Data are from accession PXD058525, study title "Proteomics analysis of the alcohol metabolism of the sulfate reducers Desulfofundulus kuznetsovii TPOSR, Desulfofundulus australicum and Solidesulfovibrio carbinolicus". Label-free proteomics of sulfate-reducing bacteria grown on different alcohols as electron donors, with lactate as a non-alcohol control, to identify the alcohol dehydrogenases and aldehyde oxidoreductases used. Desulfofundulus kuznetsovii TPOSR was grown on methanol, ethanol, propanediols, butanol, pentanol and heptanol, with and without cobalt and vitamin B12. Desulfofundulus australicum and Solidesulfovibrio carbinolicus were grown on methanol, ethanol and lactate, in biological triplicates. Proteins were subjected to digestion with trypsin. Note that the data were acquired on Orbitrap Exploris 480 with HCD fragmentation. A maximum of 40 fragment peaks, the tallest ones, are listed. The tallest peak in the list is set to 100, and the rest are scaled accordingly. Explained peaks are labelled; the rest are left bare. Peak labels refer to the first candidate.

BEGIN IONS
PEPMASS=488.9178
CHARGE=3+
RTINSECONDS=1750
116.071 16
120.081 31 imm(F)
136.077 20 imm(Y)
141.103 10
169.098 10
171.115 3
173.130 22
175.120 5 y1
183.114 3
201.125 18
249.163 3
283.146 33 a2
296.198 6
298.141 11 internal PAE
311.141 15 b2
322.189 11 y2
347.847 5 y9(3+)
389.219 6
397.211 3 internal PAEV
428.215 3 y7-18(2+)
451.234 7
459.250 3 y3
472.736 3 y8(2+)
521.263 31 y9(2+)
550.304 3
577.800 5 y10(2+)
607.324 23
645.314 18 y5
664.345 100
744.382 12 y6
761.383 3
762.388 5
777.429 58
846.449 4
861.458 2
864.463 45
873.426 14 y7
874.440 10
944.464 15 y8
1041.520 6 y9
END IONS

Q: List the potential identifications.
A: FYLPAEVGEHFR
Conf.: 99%
Likely also present: LSLGGVEFR (2+, m/z 489.28): b2 201.13 | y3 451.23 | y4 550.30 | y5 607.32 | y6 664.35 | y7 777.43 | y8 864.46